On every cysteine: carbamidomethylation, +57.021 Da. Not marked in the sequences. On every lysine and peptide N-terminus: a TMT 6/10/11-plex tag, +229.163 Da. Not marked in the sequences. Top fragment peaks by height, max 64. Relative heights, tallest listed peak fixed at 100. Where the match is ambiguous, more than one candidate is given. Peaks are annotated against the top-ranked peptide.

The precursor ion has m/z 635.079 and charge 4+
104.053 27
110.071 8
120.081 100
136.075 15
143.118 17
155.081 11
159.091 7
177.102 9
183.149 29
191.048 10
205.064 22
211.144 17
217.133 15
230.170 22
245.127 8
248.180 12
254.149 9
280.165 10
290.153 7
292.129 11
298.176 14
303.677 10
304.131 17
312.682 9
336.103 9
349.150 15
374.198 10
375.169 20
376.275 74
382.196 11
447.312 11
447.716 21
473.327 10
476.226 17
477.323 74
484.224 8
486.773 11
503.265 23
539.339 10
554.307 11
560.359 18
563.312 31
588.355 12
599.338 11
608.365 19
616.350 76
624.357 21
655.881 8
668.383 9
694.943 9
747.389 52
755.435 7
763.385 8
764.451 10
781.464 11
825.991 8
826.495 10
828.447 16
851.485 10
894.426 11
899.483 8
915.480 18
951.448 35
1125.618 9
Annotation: y1 = 376.275, y2 = 477.323, y3 = 624.357, y3++ = 312.682, y5 = 828.447, y6 = 915.480, y8 = 1125.618, y8++ = 563.312, b3 = 503.265, b4 = 616.350, b5 = 747.389, b6 = 894.426, b7 = 951.448, y3-CH4SO = 560.359, y3-H2O++ = 303.677, y5-CH4SO = 764.451, y6-CH4SO = 851.485, y8-H2O++ = 554.307, a4 = 588.355, PL-CO internal = 183.149, M[+15.9949]G internal = 205.064, PL internal = 211.144, SPL-H2O internal = 280.165, GFS internal = 292.129, SPL internal = 298.176, MM[+15.9949]G internal = 336.103, GGFS internal = 349.150, M[+15.9949]GIG internal = 375.169, M immonium = 104.053, F immonium = 120.081, cleaved tag = 230.170
Assignment: GDTIMM[+15.9949]GIGGFSPLSGFM[+15.9949]TK, probability 0.70 or GDTIM[+15.9949]MGIGGFSPLSGFM[+15.9949]TK, probability 0.30
Protein: sulfate adenylyltransferase (sat, A0A6P1ZKR7)
Protein positions: 44-63
Organism: Oceanidesulfovibrio marinus
Observed mass: 2536.287 Da

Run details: Sample: Oceanidesulfovibrio marinus. Sample details: run type: fraction series; strain: CS1; material: cells. The proteins had been digested by trypsin. Instrument: Q Exactive Plus; fragmentation: HCD.